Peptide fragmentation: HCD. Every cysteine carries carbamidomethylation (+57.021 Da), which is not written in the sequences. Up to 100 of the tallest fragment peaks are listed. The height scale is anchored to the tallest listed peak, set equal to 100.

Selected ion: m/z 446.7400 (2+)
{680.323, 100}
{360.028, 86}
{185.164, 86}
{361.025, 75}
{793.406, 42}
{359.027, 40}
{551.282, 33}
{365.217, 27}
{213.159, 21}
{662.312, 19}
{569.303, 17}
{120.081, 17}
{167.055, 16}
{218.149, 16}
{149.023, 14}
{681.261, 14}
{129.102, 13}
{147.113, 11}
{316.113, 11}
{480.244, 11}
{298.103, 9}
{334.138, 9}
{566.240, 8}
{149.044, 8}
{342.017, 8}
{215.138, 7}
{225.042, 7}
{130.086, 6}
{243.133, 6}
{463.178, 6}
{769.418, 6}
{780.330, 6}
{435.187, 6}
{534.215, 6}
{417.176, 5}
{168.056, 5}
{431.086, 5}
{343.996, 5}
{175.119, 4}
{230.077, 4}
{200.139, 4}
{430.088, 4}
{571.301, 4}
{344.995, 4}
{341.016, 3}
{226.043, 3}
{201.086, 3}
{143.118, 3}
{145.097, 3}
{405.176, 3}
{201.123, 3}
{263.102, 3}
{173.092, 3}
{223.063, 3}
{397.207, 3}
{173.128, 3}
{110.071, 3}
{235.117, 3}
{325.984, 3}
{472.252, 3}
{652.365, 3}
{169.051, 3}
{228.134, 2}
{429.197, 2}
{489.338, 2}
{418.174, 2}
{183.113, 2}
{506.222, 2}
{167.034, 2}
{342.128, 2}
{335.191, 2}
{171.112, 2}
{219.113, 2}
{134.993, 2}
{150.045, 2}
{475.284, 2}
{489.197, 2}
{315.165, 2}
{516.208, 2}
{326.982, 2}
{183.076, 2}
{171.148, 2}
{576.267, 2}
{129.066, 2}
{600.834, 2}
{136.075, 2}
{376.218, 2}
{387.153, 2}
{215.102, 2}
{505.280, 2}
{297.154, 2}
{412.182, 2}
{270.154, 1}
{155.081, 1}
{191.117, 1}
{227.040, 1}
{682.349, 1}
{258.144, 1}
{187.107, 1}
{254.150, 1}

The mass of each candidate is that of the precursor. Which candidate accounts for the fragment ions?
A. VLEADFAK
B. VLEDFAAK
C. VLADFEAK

Best fit: A
Looking at matched b and y ions, we get 9 for A, 7 for B and 6 for C.

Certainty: very strong
Peak labels: 147.113 -> y1, 218.149 -> y2, 365.217 -> y3, 480.244 -> y4, 551.282 -> y5, 680.323 -> y6, 793.406 -> y7, 397.207 -> y7²⁺, 213.159 -> b2, 129.102 -> y1-H2O, 130.086 -> y1-NH3, 200.139 -> y2-H2O, 201.123 -> y2-NH3, 662.312 -> y6-H2O, 185.164 -> a2, 173.092 -> EA-CO internal, 183.076 -> EA-H2O internal, 191.117 -> FA-CO internal, 201.086 -> EA internal, 215.138 -> LE-CO internal, 219.113 -> FA internal, 243.133 -> LE internal, 263.102 -> DF internal, 298.103 -> EAD-H2O internal, 316.113 -> EAD internal, 334.138 -> ADF internal, 405.176 -> ADFA internal, 429.197 -> LEAD internal, 463.178 -> EADF internal, 120.081 -> immonium F